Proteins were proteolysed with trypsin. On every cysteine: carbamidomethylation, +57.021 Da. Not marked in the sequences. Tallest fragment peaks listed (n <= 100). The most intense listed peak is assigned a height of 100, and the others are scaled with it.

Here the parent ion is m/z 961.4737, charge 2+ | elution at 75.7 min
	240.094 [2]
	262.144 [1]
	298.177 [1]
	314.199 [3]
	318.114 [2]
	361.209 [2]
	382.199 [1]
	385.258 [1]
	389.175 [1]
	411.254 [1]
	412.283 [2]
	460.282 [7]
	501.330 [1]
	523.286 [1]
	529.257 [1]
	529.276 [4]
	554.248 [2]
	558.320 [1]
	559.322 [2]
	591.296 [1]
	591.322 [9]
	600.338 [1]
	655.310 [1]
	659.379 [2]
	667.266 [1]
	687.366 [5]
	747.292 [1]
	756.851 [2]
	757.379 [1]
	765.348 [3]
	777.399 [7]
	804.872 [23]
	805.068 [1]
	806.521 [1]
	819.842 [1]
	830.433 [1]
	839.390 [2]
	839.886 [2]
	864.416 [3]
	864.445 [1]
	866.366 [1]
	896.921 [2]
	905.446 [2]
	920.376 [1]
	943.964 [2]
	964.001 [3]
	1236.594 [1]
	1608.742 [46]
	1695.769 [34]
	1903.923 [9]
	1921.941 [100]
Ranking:
  ILSPFEGNDTAWMVVSR (confidence 99%)
PTMs: none | Formula: C86H132N22O26S | Explained intensity: 47% | Bond coverage: 10 of 16 | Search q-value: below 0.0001 | Order taken from the database: G7-A11, S16-R17
Ion assignments:
262.144 → y_2
361.209 → y_3
460.282 → y_4
591.322 → y_5
777.399 → y_6
1608.742 → y_14
804.872 → y_14(2+)
1695.769 → y_15
314.199 → b_3
411.254 → b_4
558.320 → b_5
687.366 → b_6
830.433 → y_7-H2O
839.390 → y_15-H2O(2+)
839.886 → y_15-NH3(2+)